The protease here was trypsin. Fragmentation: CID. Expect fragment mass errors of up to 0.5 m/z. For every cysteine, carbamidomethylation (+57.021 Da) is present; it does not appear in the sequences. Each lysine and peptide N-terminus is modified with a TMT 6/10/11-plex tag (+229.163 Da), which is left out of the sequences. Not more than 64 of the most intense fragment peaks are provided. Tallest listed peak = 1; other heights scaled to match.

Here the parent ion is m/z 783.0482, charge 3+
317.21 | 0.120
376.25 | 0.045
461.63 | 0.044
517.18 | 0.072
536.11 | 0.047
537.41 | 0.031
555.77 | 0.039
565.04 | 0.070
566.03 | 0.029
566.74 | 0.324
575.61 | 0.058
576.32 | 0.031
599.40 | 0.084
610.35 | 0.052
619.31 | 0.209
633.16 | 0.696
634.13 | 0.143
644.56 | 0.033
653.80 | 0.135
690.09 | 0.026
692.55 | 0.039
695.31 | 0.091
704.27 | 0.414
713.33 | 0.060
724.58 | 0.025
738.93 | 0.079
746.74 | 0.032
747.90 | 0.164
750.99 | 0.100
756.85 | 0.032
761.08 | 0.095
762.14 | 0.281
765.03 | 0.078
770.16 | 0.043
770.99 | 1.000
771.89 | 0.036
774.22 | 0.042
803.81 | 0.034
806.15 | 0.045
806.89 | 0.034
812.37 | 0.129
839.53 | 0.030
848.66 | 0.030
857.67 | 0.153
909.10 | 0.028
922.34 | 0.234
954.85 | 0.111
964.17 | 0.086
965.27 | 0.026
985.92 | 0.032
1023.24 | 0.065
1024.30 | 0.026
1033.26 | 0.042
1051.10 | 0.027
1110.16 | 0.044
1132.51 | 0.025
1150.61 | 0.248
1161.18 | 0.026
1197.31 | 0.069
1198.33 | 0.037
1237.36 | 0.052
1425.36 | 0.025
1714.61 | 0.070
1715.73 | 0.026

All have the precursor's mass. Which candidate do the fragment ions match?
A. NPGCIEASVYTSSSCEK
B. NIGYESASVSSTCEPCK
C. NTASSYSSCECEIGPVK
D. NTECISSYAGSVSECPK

The answer is NIGYESASVSSTCEPCK, option B. Matches among the b and y ions: 4 for A, 21 for B, 4 for C and 6 for D.

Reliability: very strong, 99%
Ion assignments:
mz,ion
770.99,y12++
633.16,y3
704.27,b12-H2O++
566.74,b9-H2O++
762.14,y4
1150.61,b9
922.34,y5
619.31,b10++
857.67,b14++
634.13,y3 isotope
653.80,b11-H2O++
317.21,y3++
964.17,b7
599.40,y8++
517.18,b8-H2O++
1714.61,b14
1197.31,y8
1023.24,y6
713.33,b12++
575.61,b9++
1237.36,b10
610.35,b10-H2O++
536.11,y2
806.15,b5
376.25,y1
461.63,y5++
1110.16,y7
1033.26,b8-H2O
555.77,y7++
1198.33,y8 isotope
1024.30,y6 isotope
965.27,b7 isotope
1715.73,b14 isotope
1425.36,b12
1132.51,b9-H2O